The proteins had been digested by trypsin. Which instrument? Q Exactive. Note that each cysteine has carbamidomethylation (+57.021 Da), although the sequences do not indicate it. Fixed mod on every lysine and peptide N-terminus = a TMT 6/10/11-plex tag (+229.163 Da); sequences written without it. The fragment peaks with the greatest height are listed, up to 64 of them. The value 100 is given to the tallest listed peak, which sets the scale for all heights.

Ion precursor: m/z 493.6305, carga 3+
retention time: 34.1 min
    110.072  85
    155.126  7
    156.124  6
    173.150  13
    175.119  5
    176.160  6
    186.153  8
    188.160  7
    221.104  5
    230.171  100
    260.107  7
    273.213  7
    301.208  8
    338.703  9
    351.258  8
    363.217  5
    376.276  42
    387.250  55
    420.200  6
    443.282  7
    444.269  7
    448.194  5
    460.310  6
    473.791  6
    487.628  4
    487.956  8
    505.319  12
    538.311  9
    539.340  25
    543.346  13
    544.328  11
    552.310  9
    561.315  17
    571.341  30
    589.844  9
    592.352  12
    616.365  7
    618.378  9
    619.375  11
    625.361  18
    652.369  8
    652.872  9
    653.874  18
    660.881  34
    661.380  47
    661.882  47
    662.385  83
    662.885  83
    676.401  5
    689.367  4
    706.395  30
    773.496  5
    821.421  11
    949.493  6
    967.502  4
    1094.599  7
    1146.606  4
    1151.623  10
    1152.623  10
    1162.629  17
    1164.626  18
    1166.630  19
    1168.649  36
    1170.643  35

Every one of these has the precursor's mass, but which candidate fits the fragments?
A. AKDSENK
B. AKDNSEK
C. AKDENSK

Select B (AKDNSEK). Ion types: b and y; matched: 8 for A, 11 for B and 8 for C.

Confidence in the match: confident
Annotated peaks: [(376.276, "y1+"), (505.319, "y2+"), (592.352, "y3+"), (706.395, "y4+"), (821.421, "y5+"), (589.844, "y6++"), (301.208, "b1+"), (773.496, "b3+"), (387.250, "b3++"), (444.269, "b4++"), (552.310, "b6++"), (689.367, "y4-NH3+"), (273.213, "a1+"), (487.628, "p-H2O+++"), (487.956, "p-NH3+++"), (230.171, "cleaved tag")]